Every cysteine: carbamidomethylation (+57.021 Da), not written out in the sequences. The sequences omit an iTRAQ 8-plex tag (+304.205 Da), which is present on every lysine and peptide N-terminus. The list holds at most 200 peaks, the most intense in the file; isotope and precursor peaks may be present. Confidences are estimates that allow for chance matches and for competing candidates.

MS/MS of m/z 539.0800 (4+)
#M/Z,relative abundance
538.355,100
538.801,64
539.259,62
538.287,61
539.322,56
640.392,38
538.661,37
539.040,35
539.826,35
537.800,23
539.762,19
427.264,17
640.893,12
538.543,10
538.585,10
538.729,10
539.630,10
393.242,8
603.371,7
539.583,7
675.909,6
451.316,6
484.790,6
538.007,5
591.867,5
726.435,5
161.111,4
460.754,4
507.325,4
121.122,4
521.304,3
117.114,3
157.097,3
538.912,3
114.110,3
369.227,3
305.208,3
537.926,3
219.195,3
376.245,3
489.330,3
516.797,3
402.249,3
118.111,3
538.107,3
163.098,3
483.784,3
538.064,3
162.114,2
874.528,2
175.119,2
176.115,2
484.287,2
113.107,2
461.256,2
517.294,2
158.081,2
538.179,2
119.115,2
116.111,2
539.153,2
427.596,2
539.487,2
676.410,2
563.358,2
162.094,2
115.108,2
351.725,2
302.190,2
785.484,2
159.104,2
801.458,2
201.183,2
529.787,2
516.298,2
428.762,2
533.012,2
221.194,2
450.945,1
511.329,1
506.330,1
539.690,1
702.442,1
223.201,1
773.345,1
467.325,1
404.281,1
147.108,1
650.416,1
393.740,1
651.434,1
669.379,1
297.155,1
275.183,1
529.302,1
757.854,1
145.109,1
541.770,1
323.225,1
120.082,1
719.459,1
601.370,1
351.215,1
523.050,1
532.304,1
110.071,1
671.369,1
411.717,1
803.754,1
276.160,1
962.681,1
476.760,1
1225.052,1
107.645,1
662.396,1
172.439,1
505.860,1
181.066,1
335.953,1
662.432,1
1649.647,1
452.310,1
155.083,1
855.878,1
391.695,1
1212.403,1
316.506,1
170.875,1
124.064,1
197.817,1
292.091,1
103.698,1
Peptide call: AINVTAPGGGPIKPPR
Confidence: confident
Not ruled out: none close
Elemental formula: C83[13C]14H165N27[15N]2O25 | Matched intensity: 17% | Backbone bonds with an ion: 11 of 15 | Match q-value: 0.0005 | Protein: CSD domain-containing protein (PHATRDRAFT_47905, B7G5B5) | Protein's organism: Phaeodactylum tricornutum
Peak assignments:
640.392  y10^2+
427.264  y10^3+
640.893  y10^2+ iso1
603.371  b3
675.909  y11^2+
591.867  y9^2+
726.435  y12^2+
121.122  reporter ion
117.114  reporter ion
114.110  reporter ion
369.227  y3
376.245  b1
489.330  b2
118.111  reporter ion
874.528  b6
175.119  y1
113.107  reporter ion
119.115  reporter ion
116.111  reporter ion
427.596  y10^3+ iso1
676.410  y11^2+ iso1
563.358  y8^2+
115.108  reporter ion
785.484  b5-H2O
450.945  y11^3+
506.330  y6^2+
702.442  b4
351.215  y3-H2O
155.083  PG internal

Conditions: Material from Phaeodactylum tricornutum was analysed. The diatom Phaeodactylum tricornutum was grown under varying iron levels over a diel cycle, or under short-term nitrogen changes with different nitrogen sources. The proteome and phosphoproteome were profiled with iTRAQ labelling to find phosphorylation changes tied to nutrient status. The sample: material: cells. Proteins were proteolysed with trypsin. Instrument for these spectra: LTQ Orbitrap Velos.